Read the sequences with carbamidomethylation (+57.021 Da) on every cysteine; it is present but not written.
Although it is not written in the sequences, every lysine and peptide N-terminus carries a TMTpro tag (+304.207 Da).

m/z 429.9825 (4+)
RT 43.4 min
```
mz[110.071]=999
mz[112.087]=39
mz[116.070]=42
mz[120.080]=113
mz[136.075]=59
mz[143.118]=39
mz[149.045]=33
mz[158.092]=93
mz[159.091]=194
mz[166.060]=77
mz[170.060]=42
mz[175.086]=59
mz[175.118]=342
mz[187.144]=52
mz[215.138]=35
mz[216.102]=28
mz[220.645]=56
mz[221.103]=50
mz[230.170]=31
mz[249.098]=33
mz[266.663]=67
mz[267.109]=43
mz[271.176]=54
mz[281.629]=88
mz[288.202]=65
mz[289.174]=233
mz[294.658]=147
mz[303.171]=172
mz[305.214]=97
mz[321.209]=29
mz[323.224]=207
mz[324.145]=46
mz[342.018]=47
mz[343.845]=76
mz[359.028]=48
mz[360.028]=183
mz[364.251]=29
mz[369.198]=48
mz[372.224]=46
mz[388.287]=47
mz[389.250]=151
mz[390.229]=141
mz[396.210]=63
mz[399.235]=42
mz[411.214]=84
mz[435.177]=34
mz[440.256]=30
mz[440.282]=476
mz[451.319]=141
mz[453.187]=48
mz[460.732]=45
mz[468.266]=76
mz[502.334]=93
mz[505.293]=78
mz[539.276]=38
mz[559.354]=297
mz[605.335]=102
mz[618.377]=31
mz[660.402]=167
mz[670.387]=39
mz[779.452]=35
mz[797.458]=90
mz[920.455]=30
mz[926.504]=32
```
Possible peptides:
1. YHWEHTGLTLR - 99%
PTMs: only the fixed ones | Theoretical neutral mass: 1715.9068 Da | Share of listed intensity explained: 64% | Bond coverage: 9 of 10 | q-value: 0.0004 | Source protein: Apolipoprotein B-100 (APOB, P04114) | Position in protein: 4088-4098
Explained peaks: 175.118 (y1 +R), 288.202 (y2 +L), 389.250 (y3 +T), 502.334 (y4 +L), 559.354 (y5 +G), 660.402 (y6 +T), 797.458 (y7 +H), 399.235 (y7 2+), 926.504 (y8 +E), 605.335 (b2 +YH), 303.171 (b2 2+), 396.210 (b3 2+ +W), 920.455 (b4 +E), 460.732 (b4 2+), 158.092 (y1-NH3), 271.176 (y2-NH3), 372.224 (y3-NH3), 779.452 (y7-H2O), 390.229 (y7-H2O 2+), 440.282 (a1), 187.144 (int(LT-CO)), 215.138 (int(LT)), 249.098 (int(EH-H2O)), 267.109 (int(EH)), 324.145 (int(HW)), 435.177 (int(HWE-H2O)), 453.187 (int(HWE)), 110.071 (imm H), 112.087 (imm R-NH3), 136.075 (imm Y), 159.091 (imm W), 305.214 (intact tag)

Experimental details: Sample from Homo sapiens. Cleaved with trypsin. Instrument used: Orbitrap Exploris 480. Fragmentation used: HCD.